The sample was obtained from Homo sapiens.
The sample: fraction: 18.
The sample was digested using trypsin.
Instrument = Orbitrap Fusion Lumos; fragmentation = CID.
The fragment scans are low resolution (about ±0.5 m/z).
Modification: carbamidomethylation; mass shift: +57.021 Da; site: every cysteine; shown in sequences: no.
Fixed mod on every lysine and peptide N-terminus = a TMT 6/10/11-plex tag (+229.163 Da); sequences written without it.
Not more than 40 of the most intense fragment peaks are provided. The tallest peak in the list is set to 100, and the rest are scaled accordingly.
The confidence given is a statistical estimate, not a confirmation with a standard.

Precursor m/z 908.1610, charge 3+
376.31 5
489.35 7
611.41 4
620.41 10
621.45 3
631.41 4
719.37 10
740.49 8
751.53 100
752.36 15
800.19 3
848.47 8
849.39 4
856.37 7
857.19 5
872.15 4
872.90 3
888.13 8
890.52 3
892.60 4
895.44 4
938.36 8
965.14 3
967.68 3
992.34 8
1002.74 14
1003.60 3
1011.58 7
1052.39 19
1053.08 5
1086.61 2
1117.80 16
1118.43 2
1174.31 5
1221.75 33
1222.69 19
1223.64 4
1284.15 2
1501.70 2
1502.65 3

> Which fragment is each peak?
y1 376.31, y2 489.35, y3 620.41, y4 719.37, y5 848.47, y6 1011.58, y8 1221.75, y8++ 611.41, b4 740.49, b10 1501.70, b10++ 751.53, b11++ 800.19, b12++ 856.37, b14++ 1002.74, b15++ 1052.39, b16++ 1117.80, b17++ 1174.31, y3 isotope 621.45, y5 isotope 849.39, y8 isotope 1222.69, b10 isotope 1502.65

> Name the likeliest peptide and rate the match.
RLLQPEYCPDPLYEVMLK [99%]

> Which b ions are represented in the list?
b4, b10, b11, b12, b14, b15, b16 and b17.

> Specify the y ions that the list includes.
y1, y2, y3, y4, y5, y6 and y8.

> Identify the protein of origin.
Hepatocyte growth factor receptor (MET, P08581), residues 1301 to 1318.

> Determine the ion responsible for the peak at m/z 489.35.
Peak m/z 489.35 -> y2: the last 2 residues (LK), charge 1+.